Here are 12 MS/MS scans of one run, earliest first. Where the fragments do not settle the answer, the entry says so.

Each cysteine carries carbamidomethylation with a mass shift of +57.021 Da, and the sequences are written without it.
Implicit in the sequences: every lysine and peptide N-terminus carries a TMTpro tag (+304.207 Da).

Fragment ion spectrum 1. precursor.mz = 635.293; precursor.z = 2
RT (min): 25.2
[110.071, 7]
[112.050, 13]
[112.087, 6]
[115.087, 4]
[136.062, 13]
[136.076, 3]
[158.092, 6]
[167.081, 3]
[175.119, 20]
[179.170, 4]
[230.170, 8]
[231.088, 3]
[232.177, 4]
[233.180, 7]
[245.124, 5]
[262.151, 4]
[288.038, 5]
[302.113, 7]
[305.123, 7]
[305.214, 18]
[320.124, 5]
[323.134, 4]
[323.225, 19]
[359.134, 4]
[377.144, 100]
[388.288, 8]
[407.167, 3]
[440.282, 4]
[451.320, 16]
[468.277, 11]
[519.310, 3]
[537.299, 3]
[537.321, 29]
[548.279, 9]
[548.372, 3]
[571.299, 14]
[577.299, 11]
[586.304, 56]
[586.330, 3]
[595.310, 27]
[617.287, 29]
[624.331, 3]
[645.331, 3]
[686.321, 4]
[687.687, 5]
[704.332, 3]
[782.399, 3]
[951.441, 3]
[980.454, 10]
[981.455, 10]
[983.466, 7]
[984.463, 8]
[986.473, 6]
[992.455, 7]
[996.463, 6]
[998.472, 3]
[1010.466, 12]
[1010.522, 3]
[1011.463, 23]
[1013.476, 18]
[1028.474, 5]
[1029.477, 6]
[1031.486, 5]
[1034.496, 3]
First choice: YS[Phospho]SGTQSR
Est. probability: 55%
Alternative assignments: YSS[Phospho]GTQSR, probability 40%
Taxon: Homo sapiens
Matched peaks for the first candidate: imm(R-NH3) = 112.087, imm(Y) = 136.076, y1-NH3 = 158.092, y1 = 175.119, y2-NH3 = 245.124, y2 = 262.151, cleaved tag = 305.214, a1 = 440.282, b1 = 468.277, b2-H3PO4 = 537.299, y5 = 548.279, p-H3PO4 2+ = 586.304, b3-H3PO4 = 624.331, y7-H3PO4 = 704.332, b5-H3PO4 = 782.399

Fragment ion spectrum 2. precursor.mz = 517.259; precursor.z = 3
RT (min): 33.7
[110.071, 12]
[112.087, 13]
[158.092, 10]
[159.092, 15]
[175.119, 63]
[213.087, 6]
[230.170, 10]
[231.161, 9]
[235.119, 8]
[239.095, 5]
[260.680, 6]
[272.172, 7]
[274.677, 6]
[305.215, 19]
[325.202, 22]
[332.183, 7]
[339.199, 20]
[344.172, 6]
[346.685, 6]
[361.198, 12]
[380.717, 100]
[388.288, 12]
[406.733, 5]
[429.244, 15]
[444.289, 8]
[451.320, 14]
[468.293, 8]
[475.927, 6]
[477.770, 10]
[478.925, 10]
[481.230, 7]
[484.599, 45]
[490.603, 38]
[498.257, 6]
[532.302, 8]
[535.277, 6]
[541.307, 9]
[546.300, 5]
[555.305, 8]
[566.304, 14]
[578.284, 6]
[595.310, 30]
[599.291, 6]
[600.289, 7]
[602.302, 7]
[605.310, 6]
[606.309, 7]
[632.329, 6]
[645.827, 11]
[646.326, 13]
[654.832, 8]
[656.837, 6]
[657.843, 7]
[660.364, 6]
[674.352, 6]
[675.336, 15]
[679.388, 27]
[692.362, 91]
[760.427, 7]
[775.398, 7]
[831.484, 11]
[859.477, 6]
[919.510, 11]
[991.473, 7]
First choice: RSET[Phospho]PPHWR
Est. probability: 99%
Alternative assignments: none
Modified residues: phosphorylation on T4
Bond coverage: 8 of 8
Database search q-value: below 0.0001
Taxon: Homo sapiens
Order taken from the database: none
Matched peaks: imm(H) = 110.071, imm(R-NH3) = 112.087, y1-NH3 = 158.092, imm(W) = 159.092, y1 = 175.119, b1 2+ = 231.161, int. PH = 235.119, b2 2+ = 274.677, cleaved tag = 305.215, b3 2+ = 339.199, y2-NH3 = 344.172, y5 2+ = 346.685, y2 = 361.198, b4-H3PO4 2+ = 380.717, b5-H3PO4 2+ = 429.244, b6-H3PO4 2+ = 477.770, y3-NH3 = 481.230, p-H3PO4 3+ = 484.599, y3 = 498.257, b7-H3PO4 2+ = 546.300, y4-NH3 = 578.284, y4 = 595.310, b3-NH3 = 660.364, y5-NH3 = 675.336, y5 = 692.362, b4-H3PO4 = 760.427, y6-H3PO4 = 775.398, y8-H3PO4 = 991.473

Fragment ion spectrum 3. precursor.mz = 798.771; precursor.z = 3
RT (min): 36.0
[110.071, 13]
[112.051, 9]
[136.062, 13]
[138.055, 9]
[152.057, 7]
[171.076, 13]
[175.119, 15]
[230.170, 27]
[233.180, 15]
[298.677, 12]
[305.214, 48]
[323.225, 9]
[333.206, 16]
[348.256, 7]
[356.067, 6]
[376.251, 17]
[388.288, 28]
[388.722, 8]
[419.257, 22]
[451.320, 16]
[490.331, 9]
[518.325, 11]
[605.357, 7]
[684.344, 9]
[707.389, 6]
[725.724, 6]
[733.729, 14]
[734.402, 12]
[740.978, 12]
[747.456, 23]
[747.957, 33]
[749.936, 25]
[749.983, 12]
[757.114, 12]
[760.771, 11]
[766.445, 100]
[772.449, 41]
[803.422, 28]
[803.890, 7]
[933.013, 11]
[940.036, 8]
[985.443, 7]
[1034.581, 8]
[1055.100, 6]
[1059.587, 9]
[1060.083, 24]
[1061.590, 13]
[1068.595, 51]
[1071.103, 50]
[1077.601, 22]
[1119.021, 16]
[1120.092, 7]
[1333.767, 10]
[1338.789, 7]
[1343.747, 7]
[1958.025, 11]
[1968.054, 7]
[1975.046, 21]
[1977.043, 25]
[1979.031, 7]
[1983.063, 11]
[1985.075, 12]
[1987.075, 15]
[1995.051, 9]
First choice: NVSES[Phospho]PNRKNEK
Est. probability: 90%
Alternative assignments: none
Modified residues: phosphorylation on S5
Bond coverage: 6 of 11
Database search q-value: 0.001
Taxon: Homo sapiens
Order taken from the database: P6-E11
Matched peaks: cleaved tag = 305.214, b1 = 419.257, y1 = 451.320, a2 = 490.331, b2 = 518.325, b3 = 605.357, b4 = 734.402, y7 2+ = 747.456, y7 2+ 13C = 747.957, b5-H3PO4 = 803.422, y11-H2O = 1958.025

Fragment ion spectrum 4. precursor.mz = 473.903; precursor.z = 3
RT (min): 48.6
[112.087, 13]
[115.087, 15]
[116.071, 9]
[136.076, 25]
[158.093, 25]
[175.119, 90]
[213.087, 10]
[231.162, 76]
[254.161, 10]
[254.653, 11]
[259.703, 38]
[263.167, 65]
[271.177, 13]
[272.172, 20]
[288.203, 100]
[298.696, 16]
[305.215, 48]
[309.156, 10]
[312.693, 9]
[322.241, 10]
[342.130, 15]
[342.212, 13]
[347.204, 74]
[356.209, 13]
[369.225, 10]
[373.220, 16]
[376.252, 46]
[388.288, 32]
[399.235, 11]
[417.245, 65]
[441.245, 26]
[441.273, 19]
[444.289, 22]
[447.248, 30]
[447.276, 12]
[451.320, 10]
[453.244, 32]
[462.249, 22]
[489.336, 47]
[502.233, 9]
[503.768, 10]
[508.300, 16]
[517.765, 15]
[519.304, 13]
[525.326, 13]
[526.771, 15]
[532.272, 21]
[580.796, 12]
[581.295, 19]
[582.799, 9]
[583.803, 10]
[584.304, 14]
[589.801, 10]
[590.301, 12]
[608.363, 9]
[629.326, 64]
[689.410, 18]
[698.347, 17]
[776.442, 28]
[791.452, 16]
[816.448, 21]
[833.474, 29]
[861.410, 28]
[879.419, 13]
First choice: RYS[Phospho]PDELR
Est. probability: 99%
Alternative assignments: none
Modified residues: phosphorylation on S3
Bond coverage: 7 of 7
Taxon: Homo sapiens
Order taken from the database: none
Matched peaks: imm(R-NH3) = 112.087, imm(Y) = 136.076, y1-NH3 = 158.093, y1 = 175.119, int. PD = 213.087, b1 2+ = 231.162, y2-NH3 = 271.177, y2 = 288.203, cleaved tag = 305.215, b2 2+ = 312.693, int. PDE = 342.130, b3-H3PO4 2+ = 347.204, y3-H2O = 399.235, y3 = 417.245, p-H3PO4 3+ = 441.245, b5-H3PO4 2+ = 453.244, b5 2+ = 502.233, b6-H3PO4 2+ = 517.765, y4 = 532.272, y5 = 629.326, y6-H3PO4 = 698.347, y7-H3PO4 = 861.410

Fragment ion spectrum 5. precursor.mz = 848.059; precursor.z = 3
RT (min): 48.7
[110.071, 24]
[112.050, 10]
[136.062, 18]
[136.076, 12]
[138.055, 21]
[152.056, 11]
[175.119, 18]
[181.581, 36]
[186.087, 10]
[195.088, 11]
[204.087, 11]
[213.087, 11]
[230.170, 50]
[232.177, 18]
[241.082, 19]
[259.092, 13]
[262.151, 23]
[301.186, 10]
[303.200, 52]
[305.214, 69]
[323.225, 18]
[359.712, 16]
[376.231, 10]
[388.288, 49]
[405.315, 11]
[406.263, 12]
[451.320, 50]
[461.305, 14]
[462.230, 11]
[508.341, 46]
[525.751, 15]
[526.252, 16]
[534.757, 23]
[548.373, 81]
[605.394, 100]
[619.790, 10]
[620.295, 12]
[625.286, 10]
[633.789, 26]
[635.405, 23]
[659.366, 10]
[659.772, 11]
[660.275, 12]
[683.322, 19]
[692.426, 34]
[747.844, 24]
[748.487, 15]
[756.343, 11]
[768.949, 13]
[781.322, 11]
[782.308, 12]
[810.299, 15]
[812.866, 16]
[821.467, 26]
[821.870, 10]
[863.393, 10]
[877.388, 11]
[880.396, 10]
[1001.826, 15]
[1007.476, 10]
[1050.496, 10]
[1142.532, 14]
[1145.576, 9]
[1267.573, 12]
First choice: SRST[Phospho]CGDSEVEEESPGK
Est. probability: 45%
Alternative assignments: SRS[Phospho]TCGDSEVEEESPGK, probability 35%; S[Phospho]RSTCGDSEVEEESPGK, probability 15%
Taxon: Homo sapiens
Matched peaks for the first candidate: y3 2+ = 303.200, cleaved tag = 305.214, b4-H3PO4 2+ = 359.712, y1 = 451.320, y2 = 508.341, b7-H3PO4 2+ = 525.751, b7-H3PO4 2+ 13C = 526.252, y3 = 605.394, b9-H3PO4 2+ = 633.789, b10-H3PO4 2+ = 683.322, y4 = 692.426, b11-H3PO4 2+ = 747.844, y5 = 821.467, b7-H3PO4 = 1050.496

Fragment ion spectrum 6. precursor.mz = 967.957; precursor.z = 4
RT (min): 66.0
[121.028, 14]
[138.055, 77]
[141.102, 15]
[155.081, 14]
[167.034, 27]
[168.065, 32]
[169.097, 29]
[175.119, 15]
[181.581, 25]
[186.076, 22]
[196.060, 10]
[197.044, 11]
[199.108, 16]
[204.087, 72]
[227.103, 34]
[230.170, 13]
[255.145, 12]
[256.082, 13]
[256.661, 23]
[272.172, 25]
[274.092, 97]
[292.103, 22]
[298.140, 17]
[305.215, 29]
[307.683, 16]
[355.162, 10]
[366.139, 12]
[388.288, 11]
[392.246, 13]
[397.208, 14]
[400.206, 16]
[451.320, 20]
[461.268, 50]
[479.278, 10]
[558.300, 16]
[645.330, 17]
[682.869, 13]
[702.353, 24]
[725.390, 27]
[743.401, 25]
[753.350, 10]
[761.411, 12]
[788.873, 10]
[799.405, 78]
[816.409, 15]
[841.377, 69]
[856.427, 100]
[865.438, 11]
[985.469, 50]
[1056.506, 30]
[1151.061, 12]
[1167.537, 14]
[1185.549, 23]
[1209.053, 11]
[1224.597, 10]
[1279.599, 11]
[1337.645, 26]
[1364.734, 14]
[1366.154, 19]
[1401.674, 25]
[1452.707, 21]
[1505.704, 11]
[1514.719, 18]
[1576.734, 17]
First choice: SS[Phospho]PGQPEAGPEGAQERPSQAAPAVEAEGPGSSQAPR
Est. probability: 98%
Alternative assignments: none
Modified residues: phosphorylation on S2
Bond coverage: 17 of 35
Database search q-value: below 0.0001
Taxon: Homo sapiens
Order taken from the database: S2-Q5, P6-E7, P10-E11, G12-A21, P22-V24, S32-A34
Matched peaks: int. AP-CO = 141.102, int. PG = 155.081, int. AP = 169.097, y1 = 175.119, int. PE-CO = 199.108, int. PE = 227.103, y2-NH3 = 255.145, y2 = 272.172, int. PEA = 298.140, cleaved tag = 305.215, int. QPE = 355.162, b1 = 392.246, int. PAVE = 397.208, y8 2+ = 400.206, b2-H3PO4 = 461.268, y5 = 558.300, y6 = 645.330, y7 = 702.353, b5-H3PO4 = 743.401, y8 = 799.405, b5 = 841.377, y9 = 856.427, y10 = 985.469, y11 = 1056.506, y12-H2O = 1167.537, y12 = 1185.549, b21 2+ = 1209.053, y25 2+ = 1224.597, y27 2+ = 1337.645, y28 2+ = 1366.154, y29 2+ = 1401.674, y15 = 1452.707, y31 2+ = 1514.719

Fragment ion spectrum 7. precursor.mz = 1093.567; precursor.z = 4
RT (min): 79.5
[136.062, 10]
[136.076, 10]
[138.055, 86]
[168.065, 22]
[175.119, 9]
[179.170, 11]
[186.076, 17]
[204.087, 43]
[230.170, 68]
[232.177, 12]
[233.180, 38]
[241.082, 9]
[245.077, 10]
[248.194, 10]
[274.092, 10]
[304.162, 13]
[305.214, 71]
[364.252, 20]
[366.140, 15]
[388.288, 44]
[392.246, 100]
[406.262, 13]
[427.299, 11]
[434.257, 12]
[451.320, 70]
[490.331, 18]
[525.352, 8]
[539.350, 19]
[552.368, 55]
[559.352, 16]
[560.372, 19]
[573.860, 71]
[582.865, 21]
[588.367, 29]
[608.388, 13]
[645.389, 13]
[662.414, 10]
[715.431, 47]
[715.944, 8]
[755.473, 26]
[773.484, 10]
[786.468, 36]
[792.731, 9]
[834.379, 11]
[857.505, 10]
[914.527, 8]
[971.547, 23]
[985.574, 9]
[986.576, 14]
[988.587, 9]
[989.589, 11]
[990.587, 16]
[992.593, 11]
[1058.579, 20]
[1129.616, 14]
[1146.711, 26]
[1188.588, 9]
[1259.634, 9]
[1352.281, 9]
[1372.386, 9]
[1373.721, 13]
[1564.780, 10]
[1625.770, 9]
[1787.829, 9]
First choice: SPVGKS[Phospho]PPSTGSTYGSSQKEESAASGGAAYTK
Est. probability: 70%
Alternative assignments: none
Matched peaks: imm(Y) = 136.076, cleaved tag = 305.214, a1 = 364.252, b1 = 392.246, y1 = 451.320, int. GK = 490.331, b5 2+ = 539.350, y2 = 552.368, a3 = 560.372, b6-H3PO4 2+ = 573.860, b3 = 588.367, b4 = 645.389, y3 = 715.431, y4 = 786.468, y5 = 857.505, y6 = 914.527, y7 = 971.547, y8 = 1058.579, y9 = 1129.616, b6-H3PO4 = 1146.711, b18-H2O 2+ = 1188.588

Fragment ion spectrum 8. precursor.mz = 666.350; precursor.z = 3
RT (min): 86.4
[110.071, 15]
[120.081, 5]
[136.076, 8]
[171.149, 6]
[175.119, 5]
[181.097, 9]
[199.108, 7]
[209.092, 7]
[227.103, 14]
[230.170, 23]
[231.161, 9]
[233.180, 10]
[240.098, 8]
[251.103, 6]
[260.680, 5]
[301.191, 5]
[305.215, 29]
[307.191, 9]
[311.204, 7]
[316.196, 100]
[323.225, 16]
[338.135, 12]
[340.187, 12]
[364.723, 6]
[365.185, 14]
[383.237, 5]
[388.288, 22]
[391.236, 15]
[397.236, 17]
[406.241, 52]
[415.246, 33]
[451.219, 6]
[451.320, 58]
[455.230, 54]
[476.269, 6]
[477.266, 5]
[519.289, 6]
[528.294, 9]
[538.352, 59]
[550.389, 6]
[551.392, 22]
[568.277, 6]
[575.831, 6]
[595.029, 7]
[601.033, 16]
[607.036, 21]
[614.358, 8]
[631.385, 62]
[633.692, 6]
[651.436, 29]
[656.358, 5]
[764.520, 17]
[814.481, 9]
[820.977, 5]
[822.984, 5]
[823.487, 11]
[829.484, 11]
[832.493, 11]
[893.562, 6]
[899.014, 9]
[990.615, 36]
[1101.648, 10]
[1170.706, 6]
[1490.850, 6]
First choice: RST[Phospho]PT[Phospho]PELISK
Est. probability: 90%
Alternative assignments: RS[Phospho]TPT[Phospho]PELISK, probability 5%
Modified residues: phosphorylation on T3 and phosphorylation on T5
Bond coverage: 8 of 10
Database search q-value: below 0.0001
Taxon: Homo sapiens
Order taken from the database: S2-T3, P4-T5
Matched peaks for the first candidate: int. PE-CO = 199.108, int. PE-H2O = 209.092, int. PE = 227.103, b1 2+ = 231.161, cleaved tag = 305.215, b3-H3PO4 2+ = 316.196, int. PEL = 340.187, b4-H3PO4 2+ = 364.723, b3 2+ = 365.185, y1 = 451.320, b5-H3PO4 2+ = 455.230, y2 = 538.352, b7-H3PO4 2+ = 568.277, b3-H3PO4 = 631.385, p-H3PO4 3+ = 633.692, y3 = 651.436, y4 = 764.520, y5 = 893.562, y6 = 990.615, y8-H3PO4 = 1170.706

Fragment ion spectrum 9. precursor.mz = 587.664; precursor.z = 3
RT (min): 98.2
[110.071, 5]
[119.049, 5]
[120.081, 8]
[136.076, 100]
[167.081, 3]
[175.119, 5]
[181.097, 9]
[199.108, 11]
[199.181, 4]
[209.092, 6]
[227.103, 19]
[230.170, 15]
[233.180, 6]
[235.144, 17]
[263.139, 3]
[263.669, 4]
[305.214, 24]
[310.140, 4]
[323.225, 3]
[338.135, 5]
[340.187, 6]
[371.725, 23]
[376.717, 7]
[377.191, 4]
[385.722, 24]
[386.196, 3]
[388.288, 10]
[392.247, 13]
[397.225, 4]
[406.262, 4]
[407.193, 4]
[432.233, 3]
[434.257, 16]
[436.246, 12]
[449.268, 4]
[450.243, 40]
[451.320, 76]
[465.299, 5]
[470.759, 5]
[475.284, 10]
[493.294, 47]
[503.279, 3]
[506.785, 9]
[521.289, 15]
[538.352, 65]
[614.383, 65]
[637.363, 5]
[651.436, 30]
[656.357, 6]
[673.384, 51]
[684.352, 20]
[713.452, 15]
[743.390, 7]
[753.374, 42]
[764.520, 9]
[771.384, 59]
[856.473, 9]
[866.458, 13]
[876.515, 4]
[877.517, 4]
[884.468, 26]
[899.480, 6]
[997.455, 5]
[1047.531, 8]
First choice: STPT[Phospho]PELISK
Est. probability: 95%
Alternative assignments: none
Modified residues: phosphorylation on T4
Bond coverage: 6 of 9
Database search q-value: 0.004
Taxon: Homo sapiens
Order taken from the database: P3-E6
Matched peaks: cleaved tag = 305.214, int. PEL = 340.187, b1 = 392.247, y1 = 451.320, a2 = 465.299, b2-H2O = 475.284, b2 = 493.294, y2 = 538.352, y3 = 651.436, b4-H3PO4 = 673.384, y4 = 764.520, b6-H3PO4 = 899.480, b6 = 997.455
Looks chimeric with: ESYSIYVYK, 3+, precursor 587.33. Ions: b2 = 521.289, y2 = 614.383, b3 = 684.352, y3 = 713.452, b4 = 771.384, y4 = 876.515, b5 = 884.468, b6 = 1047.531

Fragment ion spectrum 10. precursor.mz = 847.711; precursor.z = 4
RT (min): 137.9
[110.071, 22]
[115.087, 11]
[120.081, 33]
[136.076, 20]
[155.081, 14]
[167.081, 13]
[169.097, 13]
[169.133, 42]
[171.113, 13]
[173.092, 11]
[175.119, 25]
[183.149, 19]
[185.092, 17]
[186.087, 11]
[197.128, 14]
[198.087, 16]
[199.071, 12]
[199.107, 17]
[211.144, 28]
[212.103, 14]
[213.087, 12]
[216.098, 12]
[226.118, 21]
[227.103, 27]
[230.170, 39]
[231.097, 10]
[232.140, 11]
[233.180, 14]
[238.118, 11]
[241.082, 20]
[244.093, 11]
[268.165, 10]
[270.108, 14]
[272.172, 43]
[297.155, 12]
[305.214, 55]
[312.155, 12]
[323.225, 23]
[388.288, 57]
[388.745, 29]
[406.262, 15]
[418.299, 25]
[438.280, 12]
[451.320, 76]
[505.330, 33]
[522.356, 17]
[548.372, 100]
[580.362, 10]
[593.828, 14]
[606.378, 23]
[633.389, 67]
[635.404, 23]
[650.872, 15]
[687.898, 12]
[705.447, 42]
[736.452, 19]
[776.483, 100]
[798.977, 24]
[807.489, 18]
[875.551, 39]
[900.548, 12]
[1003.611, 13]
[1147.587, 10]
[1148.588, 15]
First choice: ISTVAVQSVNAGAPLITSTS[Phospho]PTTATSPK
Est. probability: 35%
Alternative assignments: ISTVAVQS[Phospho]VNAGAPLITSTSPTTATSPK, probability 20%; ISTVAVQSVNAGAPLITS[Phospho]TSPTTATSPK, probability 10%; ISTVAVQSVNAGAPLIT[Phospho]STSPTTATSPK, probability 10%
Matched peaks for the first candidate: int. GAP = 226.118, int. AGAP = 297.155, cleaved tag = 305.214, b1 = 418.299, y1 = 451.320, b2 = 505.330, y2 = 548.372, b3 = 606.378, y3 = 635.404, b4 = 705.447, y4 = 736.452, b5 = 776.483, y5 = 807.489, b6 = 875.551, b7 = 1003.611

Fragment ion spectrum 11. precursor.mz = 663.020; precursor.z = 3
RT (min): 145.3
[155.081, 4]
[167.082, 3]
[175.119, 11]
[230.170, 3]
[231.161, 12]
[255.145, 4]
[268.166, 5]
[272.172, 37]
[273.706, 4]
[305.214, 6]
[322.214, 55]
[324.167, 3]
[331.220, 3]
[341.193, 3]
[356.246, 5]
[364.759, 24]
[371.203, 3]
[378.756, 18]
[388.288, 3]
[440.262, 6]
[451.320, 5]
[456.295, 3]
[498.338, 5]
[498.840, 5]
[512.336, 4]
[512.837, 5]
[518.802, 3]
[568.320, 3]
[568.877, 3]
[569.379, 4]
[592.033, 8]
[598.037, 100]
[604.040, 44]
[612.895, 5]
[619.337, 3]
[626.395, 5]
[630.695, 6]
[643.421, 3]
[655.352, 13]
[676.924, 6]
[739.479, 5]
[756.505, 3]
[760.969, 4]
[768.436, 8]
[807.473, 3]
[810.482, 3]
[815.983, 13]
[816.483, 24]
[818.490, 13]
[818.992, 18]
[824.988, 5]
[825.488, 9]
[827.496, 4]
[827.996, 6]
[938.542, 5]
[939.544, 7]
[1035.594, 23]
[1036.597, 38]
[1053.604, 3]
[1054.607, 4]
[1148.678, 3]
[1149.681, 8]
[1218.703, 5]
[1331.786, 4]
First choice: RLS[Phospho]LPGLLSQVS[Phospho]PR
Est. probability: 99%
Alternative assignments: none
Modified residues: phosphorylation on S3 and phosphorylation on S12
Bond coverage: 4 of 13
Taxon: Homo sapiens
Order taken from the database: L2-S3, L4-S12
Matched peaks: y1 = 175.119, b1 2+ = 231.161, y2-NH3 = 255.145, int. LPG = 268.166, y2 = 272.172, cleaved tag = 305.214, b3-H3PO4 2+ = 322.214, y3-H3PO4 = 341.193, b3 2+ = 371.203, b4-H3PO4 2+ = 378.756, y4-H3PO4 = 440.262, b7-H3PO4 2+ = 512.336, b7-H3PO4 2+ 13C = 512.837, y5-H3PO4 = 568.320, b8-H3PO4 2+ = 568.877, b8-H3PO4 2+ 13C = 569.379, b3-H3PO4 = 643.421, y6-H3PO4 = 655.352, b4-H3PO4 = 756.505, y7-H3PO4 = 768.436, y9-H3PO4 = 938.542, y10-H3PO4 = 1035.594, y11-H3PO4 = 1148.678

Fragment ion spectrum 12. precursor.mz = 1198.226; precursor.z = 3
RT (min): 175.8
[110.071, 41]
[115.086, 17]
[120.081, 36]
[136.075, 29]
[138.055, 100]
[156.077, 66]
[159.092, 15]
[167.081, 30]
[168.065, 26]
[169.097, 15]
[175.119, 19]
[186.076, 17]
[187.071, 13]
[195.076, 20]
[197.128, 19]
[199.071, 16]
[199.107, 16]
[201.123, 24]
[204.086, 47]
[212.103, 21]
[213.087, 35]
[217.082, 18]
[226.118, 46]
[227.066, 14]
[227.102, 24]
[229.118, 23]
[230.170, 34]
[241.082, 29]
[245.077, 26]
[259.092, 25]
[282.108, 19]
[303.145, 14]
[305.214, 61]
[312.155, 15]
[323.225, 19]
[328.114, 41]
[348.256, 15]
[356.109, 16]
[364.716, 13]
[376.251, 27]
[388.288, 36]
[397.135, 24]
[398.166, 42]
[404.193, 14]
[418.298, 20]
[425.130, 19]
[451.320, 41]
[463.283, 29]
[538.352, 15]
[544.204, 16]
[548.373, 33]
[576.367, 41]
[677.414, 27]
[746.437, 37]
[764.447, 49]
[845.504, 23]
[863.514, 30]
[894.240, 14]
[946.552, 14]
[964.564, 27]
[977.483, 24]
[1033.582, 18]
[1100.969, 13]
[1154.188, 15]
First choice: ASITSVTSFS[Phospho]PDDVASPQGDWTVVEVETFH
Est. probability: 60%
Alternative assignments: ASITSVTS[Phospho]FSPDDVASPQGDWTVVEVETFH, probability 20%; ASITSVTSFSPDDVAS[Phospho]PQGDWTVVEVETFH, probability 5%
Taxon: Homo sapiens
Matched peaks for the first candidate: imm(H) = 110.071, imm(F) = 120.081, y1 = 156.077, imm(W) = 159.092, y2 = 303.145, cleaved tag = 305.214, int. PDD = 328.114, a1 = 348.256, b1 = 376.251, int. PQGD = 398.166, y3 = 404.193, b2 = 463.283, a3 = 548.373, b3 = 576.367, b4 = 677.414, b5-H2O = 746.437, b5 = 764.447, b6-H2O = 845.504, b6 = 863.514, b7-H2O = 946.552, b7 = 964.564, b8-H2O = 1033.582

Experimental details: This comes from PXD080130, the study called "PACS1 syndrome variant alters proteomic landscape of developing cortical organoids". The sample material stems from Homo sapiens. Experimental condition: material: cortical organoids. enzyme=trypsin. Fragment spectra were generated by HCD and measured on Orbitrap Fusion Lumos.